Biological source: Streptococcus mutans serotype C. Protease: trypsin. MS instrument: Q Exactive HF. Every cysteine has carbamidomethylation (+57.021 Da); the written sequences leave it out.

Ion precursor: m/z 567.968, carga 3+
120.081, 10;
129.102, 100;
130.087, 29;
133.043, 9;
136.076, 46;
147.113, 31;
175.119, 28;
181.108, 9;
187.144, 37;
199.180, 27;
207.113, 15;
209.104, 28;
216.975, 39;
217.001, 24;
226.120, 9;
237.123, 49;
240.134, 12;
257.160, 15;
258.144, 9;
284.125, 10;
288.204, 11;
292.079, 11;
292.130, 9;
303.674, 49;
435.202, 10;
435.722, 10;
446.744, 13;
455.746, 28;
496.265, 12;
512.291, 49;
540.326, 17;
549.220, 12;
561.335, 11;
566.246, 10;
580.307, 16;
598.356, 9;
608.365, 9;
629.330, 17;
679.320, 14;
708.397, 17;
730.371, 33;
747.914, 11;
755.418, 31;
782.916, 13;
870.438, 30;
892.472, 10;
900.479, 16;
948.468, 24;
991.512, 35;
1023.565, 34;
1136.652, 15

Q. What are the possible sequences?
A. HALRPFSTIIMCQK
Estimated confidence: very high

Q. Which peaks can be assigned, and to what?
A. 147.113 is y1; 435.202 is y3; 566.246 is y4; 679.320 is y5; 782.916 is y13^2; 209.104 is b2; 455.746 is b8^2; 1023.565 is b9; 512.291 is b9^2; 1136.652 is b10; 129.102 is y1-H2O; 130.087 is y1-NH3; 257.160 is y2-H2O; 258.144 is y2-NH3; 549.220 is y4-NH3; 892.472 is b8-H2O; 446.744 is b8-H2O^2; 181.108 is a2; 120.081 is imm. F; 133.043 is imm. C(cam)

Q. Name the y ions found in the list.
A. y1, y3, y4, y5 and y13.

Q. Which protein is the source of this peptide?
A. DUF4071 domain-containing protein (SMU_606, Q8DV93), residues 93 to 106.

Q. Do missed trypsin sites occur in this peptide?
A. None.